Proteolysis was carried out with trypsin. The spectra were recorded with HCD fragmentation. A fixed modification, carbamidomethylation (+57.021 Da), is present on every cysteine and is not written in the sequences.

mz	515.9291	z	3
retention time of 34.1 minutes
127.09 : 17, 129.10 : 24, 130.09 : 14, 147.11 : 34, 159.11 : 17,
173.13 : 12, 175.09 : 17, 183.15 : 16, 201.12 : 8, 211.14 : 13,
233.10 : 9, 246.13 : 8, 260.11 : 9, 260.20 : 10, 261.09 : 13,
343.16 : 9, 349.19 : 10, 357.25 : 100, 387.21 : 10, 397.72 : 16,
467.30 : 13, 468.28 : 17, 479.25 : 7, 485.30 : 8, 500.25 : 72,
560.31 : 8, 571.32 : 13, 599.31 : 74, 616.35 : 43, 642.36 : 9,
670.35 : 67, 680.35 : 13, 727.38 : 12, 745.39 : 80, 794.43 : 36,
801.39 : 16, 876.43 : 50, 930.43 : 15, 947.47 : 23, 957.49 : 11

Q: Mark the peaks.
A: y1 +K = 147.11, y2 +L = 260.20, y3 +P = 357.25, y4 +Q = 485.30, y5 +M = 616.35, y6 +E = 745.39, y7 +M = 876.43, y8 +A = 947.47, b5 = 500.25, b6 +V = 599.31, b7 +A = 670.35, b8 +M = 801.39, b9 +E = 930.43, y1-H2O = 129.10, y1-NH3 = 130.09, y4-H2O = 467.30, y4-NH3 = 468.28, y6-H2O = 727.38, a6 = 571.32, a7 = 642.36, internal PL-CO = 183.15, internal PL = 211.14, internal ME-CO = 233.10, internal MQ = 260.11, internal ME = 261.09, internal DGAV = 343.16

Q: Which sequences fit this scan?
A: KQDGAVAMEMQPLK
Estimated confidence: 0.99

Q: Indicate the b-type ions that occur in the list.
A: b5, b6, b7, b8 and b9.